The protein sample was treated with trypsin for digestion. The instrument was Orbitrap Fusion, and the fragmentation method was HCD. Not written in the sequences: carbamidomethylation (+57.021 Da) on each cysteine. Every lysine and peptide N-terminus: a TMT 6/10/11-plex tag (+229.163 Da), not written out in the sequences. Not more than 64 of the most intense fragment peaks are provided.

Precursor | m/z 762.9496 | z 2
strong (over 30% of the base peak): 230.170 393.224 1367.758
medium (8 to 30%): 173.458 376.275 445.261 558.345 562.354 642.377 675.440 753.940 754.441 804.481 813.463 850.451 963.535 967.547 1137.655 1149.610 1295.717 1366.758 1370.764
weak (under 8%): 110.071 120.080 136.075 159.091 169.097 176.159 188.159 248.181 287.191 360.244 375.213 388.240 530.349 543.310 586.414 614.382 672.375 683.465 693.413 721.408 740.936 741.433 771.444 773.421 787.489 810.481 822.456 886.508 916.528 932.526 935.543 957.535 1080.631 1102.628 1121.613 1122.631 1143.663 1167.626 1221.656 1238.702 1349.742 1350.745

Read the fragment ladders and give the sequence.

The precursor ion (m/z 762.9496, charge 2+) has a neutral mass of 1523.885 Da.

y series, read from the C-terminus, starting from water plus a proton (19.018):
y1 376.275: +357.257 = K(+229.16)
y2 562.354: +186.079 = W
y3 675.440: +113.086 = L/I
y4 804.481: +129.041 = E
y5 967.547: +163.066 = Y
y6 1080.631: +113.084 = L/I
y7 1137.655: +57.024 = G
y8 1238.702: +101.047 = T
Subtracting the last y ion from MH+: 286.19 = G with the terminal +229.16

b-ion ladder, read starting at the N-terminus, from a single proton (1.007):
b1 287.191: +286.184 = G with the terminal +229.16
b2 388.240: +101.049 = T
b3 445.261: +57.021 = G
b4 558.345: +113.084 = L/I
b5 721.408: +163.063 = Y
b6 850.451: +129.043 = E
b7 963.535: +113.084 = L/I
b8 1149.610: +186.075 = W
(MH+ - H2O) less the final b ion: 357.27 = K(+229.16)

Match: GTGLYELWK, calculated mass 1523.875 Da. The ladders do not distinguish L from I.

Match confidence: 99%
Interpreted peaks: 136.075: immonium Y | 159.091: immonium W | 230.170: tag ion | 287.191: b1 | 360.244: a2 | 376.275: y1 | 388.240: b2 | 445.261: b3 | 530.349: a4 | 558.345: b4 | 562.354: y2 | 675.440: y3 | 693.413: a5 | 721.408: b5 | 753.940: p-H2O++ | 754.441: p-H2O++ isotope | 804.481: y4 | 822.456: a6 | 850.451: b6 | 935.543: a7 | 963.535: b7 | 967.547: y5 | 1080.631: y6 | 1121.613: a8 | 1137.655: y7 | 1149.610: b8 | 1238.702: y8